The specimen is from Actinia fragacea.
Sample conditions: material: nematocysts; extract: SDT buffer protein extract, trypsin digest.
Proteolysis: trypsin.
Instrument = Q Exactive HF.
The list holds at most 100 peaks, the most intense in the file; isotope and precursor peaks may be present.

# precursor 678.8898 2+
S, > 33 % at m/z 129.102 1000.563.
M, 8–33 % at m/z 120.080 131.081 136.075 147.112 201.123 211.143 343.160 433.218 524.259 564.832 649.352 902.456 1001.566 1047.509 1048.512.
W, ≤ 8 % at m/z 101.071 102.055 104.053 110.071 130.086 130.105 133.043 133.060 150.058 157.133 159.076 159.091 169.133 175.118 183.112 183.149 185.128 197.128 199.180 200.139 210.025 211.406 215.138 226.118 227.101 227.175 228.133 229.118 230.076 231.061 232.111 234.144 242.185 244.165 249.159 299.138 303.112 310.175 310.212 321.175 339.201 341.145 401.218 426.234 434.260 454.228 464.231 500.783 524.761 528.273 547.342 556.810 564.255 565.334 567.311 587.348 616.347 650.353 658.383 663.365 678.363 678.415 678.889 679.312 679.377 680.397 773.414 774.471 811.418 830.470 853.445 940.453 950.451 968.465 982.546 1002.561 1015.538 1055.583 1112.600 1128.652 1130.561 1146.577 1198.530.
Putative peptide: DLKPENLLLSSK
Posterior probability: 0.99
Mods: none
Monoisotopic mass: 1355.7660 Da
Precursor mass error: -0.7 ppm
Explained intensity: 43%
Cleavages seen: 8 of 11
Residues the ladder does not order: D1-L2, P4-E5, N6-L7
Fragment matches: y1 +K 147.112, y2 +S 234.144, y3 +S 321.175, y4 +L 434.260, y5 +L 547.342, y7 +NL 774.471, y9 +PE 1000.563, y9^2 500.783, y10 +K 1128.652, y10^2 564.832, b2 +DL 229.118, y1-18 129.102, y1-17 130.086, y9-18 982.546, b3-18 339.201, a2 201.123, precursor^2 678.889, internal PEN 341.145, internal PENL 454.228, internal PENLL 567.311, internal PENLLL 680.397, immonium E 102.055, y1-18+i 130.105, y10^2+i 565.334, y9+i 1001.566, y9+2i 1002.561